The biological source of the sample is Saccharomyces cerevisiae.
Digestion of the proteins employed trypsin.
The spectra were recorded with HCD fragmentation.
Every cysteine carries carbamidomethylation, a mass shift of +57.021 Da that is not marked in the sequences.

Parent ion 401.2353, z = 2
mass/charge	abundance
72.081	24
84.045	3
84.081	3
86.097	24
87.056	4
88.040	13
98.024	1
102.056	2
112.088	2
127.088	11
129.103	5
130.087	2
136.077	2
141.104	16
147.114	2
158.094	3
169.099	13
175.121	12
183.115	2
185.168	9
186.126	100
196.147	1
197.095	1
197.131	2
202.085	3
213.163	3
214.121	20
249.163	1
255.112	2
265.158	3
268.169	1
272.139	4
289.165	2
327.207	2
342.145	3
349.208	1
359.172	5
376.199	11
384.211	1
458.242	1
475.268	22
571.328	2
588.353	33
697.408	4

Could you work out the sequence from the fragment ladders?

The neutral mass is 800.456 Da for the 2+ precursor at m/z 401.2353.

y series, reading in from the C-terminus, initial value water plus a proton (19.018):
y1 175.121: +156.103 = R
y2 289.165: +114.044 = N
y3 376.199: +87.034 = S
y4 475.268: +99.069 = V
y5 588.353: +113.085 = L/I
Remainder from the last y ion to MH+: 213.11 = possibly G + R, or N + V

b-ion ladder, read starting at the N-terminus, from a single proton (1.007):
b2 214.121: +213.114 = possibly G + R, or N + V
b3 327.207: +113.086 = L/I

These singly charged ions give only part of the sequence: [213.114 Da]LVSNR. Read L as L or I.

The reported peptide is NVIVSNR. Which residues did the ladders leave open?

213.114 = NV (calculated 213.111)
Its calculated mass is 800.450 Da, and the precursor gives 800.456.

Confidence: very strong, 99%
Fragment annotation:
- y1, 175.121
- y2, 289.165
- y3, 376.199
- y4, 475.268
- y5, 588.353
- b2, 214.121
- b3, 327.207
- y1-NH3, 158.094
- y2-NH3, 272.139
- y3-NH3, 359.172
- y4-NH3, 458.242
- y5-NH3, 571.328
- b2-NH3, 197.095
- a1, 87.056
- a2, 186.126
- internal VI-CO, 185.168
- internal SN, 202.085
- internal VI, 213.163
- imm V, 72.081
- imm L/I, 86.097
- imm R-NH3, 112.088